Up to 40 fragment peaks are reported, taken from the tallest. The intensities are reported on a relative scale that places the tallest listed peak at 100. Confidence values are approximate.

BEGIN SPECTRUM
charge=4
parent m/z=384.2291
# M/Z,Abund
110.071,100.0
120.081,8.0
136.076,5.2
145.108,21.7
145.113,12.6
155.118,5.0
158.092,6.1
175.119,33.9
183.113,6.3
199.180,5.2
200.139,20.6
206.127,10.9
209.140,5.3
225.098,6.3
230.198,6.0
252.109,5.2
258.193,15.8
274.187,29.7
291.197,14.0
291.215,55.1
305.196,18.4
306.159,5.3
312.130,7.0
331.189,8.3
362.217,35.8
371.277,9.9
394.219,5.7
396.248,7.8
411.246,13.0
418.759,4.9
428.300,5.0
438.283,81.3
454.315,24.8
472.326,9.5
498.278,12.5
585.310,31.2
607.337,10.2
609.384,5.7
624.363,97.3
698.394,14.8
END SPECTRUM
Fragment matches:
m/z 175.12: y1 +R
m/z 274.19: y2 +V
m/z 411.25: y3 +H
m/z 206.13: y3++
m/z 498.28: y4 +S
m/z 585.31: y5 +S
m/z 698.39: y6 +L
m/z 258.19: b1 +(itraq4)-L
m/z 371.28: b2 +L
m/z 472.33: b3 +T
m/z 609.38: b4 +H
m/z 305.20: b4++
m/z 362.22: b5++ +N
m/z 418.76: b6++ +L
m/z 158.09: y1-NH3
m/z 394.22: y3-NH3
m/z 454.32: b3-H2O
m/z 230.20: a1
m/z 225.10: int. SH
m/z 252.11: int. HN
m/z 312.13: int. SSH
m/z 110.07: imm(H)
m/z 145.11: whole tag
ID: (itraq4)-LLTHNLLSSHVR
Reliability: near certain
Monoisotopic mass: 1532.8909 Da
Error: -2.3 ppm
Explained intensity: 55%
Cleavages seen: 11 of 11
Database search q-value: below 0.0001
Protein match: Multifunctional methyltransferase subunit TRM112-like protein (Trmt112, Q9DCG9)
Protein positions: 3-14
Observed mass: 1532.887 Da
Residues the ladder does not order: none

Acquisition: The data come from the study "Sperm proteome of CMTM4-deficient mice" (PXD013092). Sample origin: Mus musculus. The sample: material: sperm; itraq mix: Cmtm4 knockout and wild type. The proteins had been digested by trypsin. MS/MS acquired on Q Exactive.